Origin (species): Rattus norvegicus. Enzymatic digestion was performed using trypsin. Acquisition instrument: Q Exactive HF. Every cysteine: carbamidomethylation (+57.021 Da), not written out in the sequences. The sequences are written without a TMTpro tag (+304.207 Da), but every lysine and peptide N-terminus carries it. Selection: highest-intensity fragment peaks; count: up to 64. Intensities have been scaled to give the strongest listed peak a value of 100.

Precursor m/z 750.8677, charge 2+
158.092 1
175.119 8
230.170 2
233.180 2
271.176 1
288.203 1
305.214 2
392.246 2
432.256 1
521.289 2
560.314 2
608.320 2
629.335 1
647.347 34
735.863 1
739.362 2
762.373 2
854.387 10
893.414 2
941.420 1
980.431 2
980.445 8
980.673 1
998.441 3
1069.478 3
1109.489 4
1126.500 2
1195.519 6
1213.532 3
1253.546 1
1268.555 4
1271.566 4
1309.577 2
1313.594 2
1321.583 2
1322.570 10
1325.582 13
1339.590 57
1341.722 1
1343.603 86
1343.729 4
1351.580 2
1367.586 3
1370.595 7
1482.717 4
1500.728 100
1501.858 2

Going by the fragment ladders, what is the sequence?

A neutral mass of 1499.721 Da follows from the precursor at m/z 750.8677 with charge 2+.

Stepping through the y ions from the C-terminus, beginning from water plus a proton (19.018):
y1 175.119: +156.101 = R
y2 288.203: +113.084 = L/I
y4 432.256: +144.053 = a mass that would fit G + S
y(n) 560.314: +128.058 = a mass that would fit Q, or A + G
y(n) 647.347: +87.033 = S
y(n) 762.373: +115.026 = D
y(n) 893.414: +131.041 = M
y(n) 980.445: +87.031 = S
y(n) 1109.489: +129.044 = E
Step from the final y ion to the whole peptide (MH+): 391.24 = S with the terminal +304.21

b ions, from the N-terminus, starting at a proton (1.007):
b1 392.246: +391.239 = S with the terminal +304.21
b2 521.289: +129.043 = E
b3 608.320: +87.031 = S
b4 739.362: +131.042 = M
b5 854.387: +115.025 = D
b6 941.420: +87.033 = S
b7 998.441: +57.021 = G
b8 1069.478: +71.037 = A
b9 1126.500: +57.022 = G
b10 1213.532: +87.032 = S
Interval from the last b ion to the full peptide (MH+ less H2O): 269.19 = a mass that would fit L/I + R

The sequence assigned to this spectrum is SESMDSGAGSIR, and its computed mass is 1499.721 Da. The mass differences alone cannot distinguish L from I.

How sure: very high
Peak annotations: 158.092: y1-NH3, 175.119: y1, 271.176: y2-NH3, 288.203: y2, 305.214: intact tag, 392.246: b1, 432.256: y4, 521.289: b2, 560.314: y6, 608.320: b3, 629.335: y7-H2O, 647.347: y7, 739.362: b4, 762.373: y8, 854.387: b5, 893.414: y9, 941.420: b6, 980.431: b7-H2O, 980.445: y10, 998.441: b7, 1069.478: b8, 1109.489: y11, 1126.500: b9, 1195.519: b10-H2O, 1213.532: b10, 1500.728: parent